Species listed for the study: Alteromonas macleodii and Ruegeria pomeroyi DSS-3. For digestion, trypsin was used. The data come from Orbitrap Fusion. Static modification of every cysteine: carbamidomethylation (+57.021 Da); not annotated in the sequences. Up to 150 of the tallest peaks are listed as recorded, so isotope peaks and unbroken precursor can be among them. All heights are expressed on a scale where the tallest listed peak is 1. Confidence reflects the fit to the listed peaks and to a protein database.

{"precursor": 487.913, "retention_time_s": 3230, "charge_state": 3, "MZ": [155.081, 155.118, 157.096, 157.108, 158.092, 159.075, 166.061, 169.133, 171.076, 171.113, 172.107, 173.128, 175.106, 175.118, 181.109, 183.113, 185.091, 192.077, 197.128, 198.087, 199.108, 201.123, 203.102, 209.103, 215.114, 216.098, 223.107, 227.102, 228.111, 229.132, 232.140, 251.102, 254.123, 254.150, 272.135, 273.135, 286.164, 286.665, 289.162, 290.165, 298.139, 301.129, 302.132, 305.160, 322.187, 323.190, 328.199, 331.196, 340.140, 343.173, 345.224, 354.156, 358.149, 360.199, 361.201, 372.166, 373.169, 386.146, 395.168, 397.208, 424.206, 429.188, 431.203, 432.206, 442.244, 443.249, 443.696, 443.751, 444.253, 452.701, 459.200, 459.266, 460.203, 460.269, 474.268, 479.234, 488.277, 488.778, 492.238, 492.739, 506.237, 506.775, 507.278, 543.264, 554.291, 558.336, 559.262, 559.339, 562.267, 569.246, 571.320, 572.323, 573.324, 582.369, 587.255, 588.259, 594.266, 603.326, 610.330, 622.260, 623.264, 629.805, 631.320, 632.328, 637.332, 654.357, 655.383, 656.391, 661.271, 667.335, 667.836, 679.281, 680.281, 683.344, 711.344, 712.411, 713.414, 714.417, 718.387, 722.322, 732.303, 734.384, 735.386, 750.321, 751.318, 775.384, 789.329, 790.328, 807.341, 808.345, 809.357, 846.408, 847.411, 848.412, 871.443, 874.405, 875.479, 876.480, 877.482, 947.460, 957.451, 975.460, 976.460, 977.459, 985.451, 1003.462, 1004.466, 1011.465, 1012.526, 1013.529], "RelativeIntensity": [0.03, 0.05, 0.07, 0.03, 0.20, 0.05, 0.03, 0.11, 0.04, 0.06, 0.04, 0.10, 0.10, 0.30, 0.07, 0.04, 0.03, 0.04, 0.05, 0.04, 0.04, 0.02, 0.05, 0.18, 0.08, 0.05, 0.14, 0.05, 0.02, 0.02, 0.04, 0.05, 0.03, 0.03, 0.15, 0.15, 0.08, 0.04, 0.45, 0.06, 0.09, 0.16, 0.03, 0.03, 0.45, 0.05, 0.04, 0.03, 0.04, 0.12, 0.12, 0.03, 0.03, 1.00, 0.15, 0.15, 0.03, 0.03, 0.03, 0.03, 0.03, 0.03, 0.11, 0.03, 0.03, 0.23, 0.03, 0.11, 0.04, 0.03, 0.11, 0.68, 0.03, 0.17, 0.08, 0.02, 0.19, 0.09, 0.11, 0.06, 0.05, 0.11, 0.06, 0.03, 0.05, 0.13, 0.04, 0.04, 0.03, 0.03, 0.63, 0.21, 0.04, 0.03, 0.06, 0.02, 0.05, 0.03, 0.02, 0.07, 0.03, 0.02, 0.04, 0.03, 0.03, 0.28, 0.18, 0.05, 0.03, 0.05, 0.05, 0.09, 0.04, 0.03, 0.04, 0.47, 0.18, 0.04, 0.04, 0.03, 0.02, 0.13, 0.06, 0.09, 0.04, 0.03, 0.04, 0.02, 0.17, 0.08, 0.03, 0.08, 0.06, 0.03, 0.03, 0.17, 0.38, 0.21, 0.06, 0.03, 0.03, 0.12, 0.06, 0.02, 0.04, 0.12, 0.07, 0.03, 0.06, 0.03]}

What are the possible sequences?
  GASYAHYGPVVAGGR (prob. 0.99)

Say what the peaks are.
155.081 is int. GP | 157.108 is y1-H2O+ | 158.092 is y1-NH3+ | 159.075 is int. AS | 169.133 is int. PV-CO | 171.113 is int. VA | 175.118 is y1+ | 181.109 is int. AH-CO | 197.128 is int. PV | 198.087 is b3-H2O+ | 209.103 is int. AH | 215.114 is y2-NH3+ | 216.098 is b3+ | 223.107 is int. SY-CO | 232.140 is y2+ | 251.102 is int. SY | 254.150 is int. GPV | 272.135 is y3-NH3+ | 273.135 is int. HY-CO | 289.162 is y3+ | 290.165 is y3+ isotope | 301.129 is int. HY | 302.132 is int. HY isotope | 328.199 is y7++ | 343.173 is y4-NH3+ | 358.149 is int. HYG | 360.199 is y4+ | 361.201 is y4+ isotope | 372.166 is int. YAH | 373.169 is int. YAH isotope | 395.168 is b8-H2O++ | 429.188 is int. AHYG | 442.244 is y5-NH3+ | 443.696 is b9-H2O++ | 452.701 is b9++ | 459.200 is int. SYAH | 459.266 is y5+ | 460.203 is int. SYAH isotope | 460.269 is y5+ isotope | 506.775 is y10++ | 507.278 is y10++ isotope | 558.336 is y6+ | 559.262 is a6+ | 559.339 is y6+ isotope | 569.246 is b6-H2O+ | 587.255 is b6+ | 588.259 is b6+ isotope | 655.383 is y7+ | 656.391 is y7+ isotope | 667.335 is y13++ | 667.836 is y13++ isotope | 712.411 is y8+ | 713.414 is y8+ isotope | 714.417 is y8+ 2nd isotope | 722.322 is a7+ | 732.303 is b7-H2O+ | 750.321 is b7+ | 751.318 is b7+ isotope | 789.329 is b8-H2O+ | 790.328 is b8-H2O+ isotope | 807.341 is b8+ | 808.345 is b8+ isotope | 875.479 is y9+ | 876.480 is y9+ isotope | 877.482 is y9+ 2nd isotope | 985.451 is b10-H2O+ | 1003.462 is b10+ | 1004.466 is b10+ isotope | 1012.526 is y10+ | 1013.529 is y10+ isotope

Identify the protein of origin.
PQQ enzyme repeat family protein (SPO2329, Q5LR03, Ruegeria pomeroyi), residues 357 to 371.